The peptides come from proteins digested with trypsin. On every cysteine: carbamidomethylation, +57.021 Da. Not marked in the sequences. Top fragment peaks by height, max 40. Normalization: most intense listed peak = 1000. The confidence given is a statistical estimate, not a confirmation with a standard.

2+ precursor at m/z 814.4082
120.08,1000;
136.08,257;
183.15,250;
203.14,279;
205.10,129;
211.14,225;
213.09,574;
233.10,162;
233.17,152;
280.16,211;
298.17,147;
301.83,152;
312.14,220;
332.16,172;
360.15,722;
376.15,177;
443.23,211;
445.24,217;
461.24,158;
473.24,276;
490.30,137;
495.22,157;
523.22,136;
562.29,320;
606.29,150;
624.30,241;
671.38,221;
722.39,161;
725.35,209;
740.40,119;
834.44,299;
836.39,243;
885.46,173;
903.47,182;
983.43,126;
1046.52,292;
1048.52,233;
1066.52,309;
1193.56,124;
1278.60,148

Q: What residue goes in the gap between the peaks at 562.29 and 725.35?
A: The difference is 163.06, which corresponds to tyrosine (Y), residue mass 163.06.

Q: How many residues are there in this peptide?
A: Peptide length = 14 residues.

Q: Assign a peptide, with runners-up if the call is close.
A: MTPLPSIYYPDFIA, probability 99%

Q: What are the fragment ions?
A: Imm-F 120.08 | Imm-Y 136.08 | internal PL-28 183.15 | y2 203.14 | a2 205.10 | internal PL 211.14 | internal PD 213.09 | b2 233.10 | internal LPS-18 280.16 | internal LPS 298.17 | b3-18 312.14 | internal PDF 360.15 | internal YPD 376.15 | b4 443.23 | internal PSIY 461.24 | internal PDFI 473.24 | internal YPDF 523.22 | y5 562.29 | internal PSIYY 624.30 | internal PLPSIY 671.38 | b7-18 722.39 | y6 725.35 | b7 740.40 | b8-18 885.46 | b8 903.47 | b9-18 1048.52 | b9 1066.52 | b11 1278.60

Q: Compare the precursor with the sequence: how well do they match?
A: Taking 814.4075 as the calculated m/z, the error equals +0.9 ppm.

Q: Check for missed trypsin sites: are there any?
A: Count: 0.

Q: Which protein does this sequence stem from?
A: inositol-3-phosphate synthase (SMACR_06543, A0A8S8ZXD5), residues 193 to 206.